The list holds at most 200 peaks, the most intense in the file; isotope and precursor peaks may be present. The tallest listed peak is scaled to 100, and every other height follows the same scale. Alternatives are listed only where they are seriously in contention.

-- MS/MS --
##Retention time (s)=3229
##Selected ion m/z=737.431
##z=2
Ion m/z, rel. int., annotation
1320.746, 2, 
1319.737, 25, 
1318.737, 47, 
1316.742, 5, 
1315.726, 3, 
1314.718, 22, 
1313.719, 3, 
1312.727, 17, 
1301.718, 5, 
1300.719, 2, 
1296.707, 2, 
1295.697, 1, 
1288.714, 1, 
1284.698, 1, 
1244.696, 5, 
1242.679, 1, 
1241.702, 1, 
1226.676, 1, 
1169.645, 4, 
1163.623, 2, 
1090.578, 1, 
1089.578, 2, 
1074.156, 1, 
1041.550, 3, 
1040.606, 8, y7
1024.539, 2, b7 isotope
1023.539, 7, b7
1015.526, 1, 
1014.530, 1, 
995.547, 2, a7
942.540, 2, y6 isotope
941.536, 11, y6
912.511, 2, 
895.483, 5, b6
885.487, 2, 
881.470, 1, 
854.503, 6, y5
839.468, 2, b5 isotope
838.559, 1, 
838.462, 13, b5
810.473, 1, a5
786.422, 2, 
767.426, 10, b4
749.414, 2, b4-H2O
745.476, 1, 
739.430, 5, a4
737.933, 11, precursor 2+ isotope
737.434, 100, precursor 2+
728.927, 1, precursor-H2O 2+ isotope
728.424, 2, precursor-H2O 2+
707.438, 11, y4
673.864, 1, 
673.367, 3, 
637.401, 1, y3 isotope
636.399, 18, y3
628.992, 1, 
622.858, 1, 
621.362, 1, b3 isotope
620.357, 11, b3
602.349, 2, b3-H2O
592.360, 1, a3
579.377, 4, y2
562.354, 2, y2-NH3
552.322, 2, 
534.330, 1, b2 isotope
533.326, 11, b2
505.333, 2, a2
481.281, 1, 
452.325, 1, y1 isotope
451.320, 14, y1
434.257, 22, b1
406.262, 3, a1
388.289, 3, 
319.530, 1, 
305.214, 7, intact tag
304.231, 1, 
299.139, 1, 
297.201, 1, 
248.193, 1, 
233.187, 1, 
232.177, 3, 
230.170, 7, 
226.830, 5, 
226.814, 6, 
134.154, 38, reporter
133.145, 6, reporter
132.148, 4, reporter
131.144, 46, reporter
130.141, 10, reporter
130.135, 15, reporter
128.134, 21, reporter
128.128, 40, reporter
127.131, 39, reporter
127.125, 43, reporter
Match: (tmtpro)-EVSFAGQK(tmtpro) (confidence 99%)
Modified residues: a TMTpro tag on the N-terminus and a TMTpro tag on K8; Monoisotopic mass: 1472.8484 Da; Matched intensity: 73%; Cleavages seen: 7 of 7; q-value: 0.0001; Neutral mass: 1472.847 Da

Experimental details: Protease: trypsin. What were the spectra measured on? Orbitrap Fusion Lumos.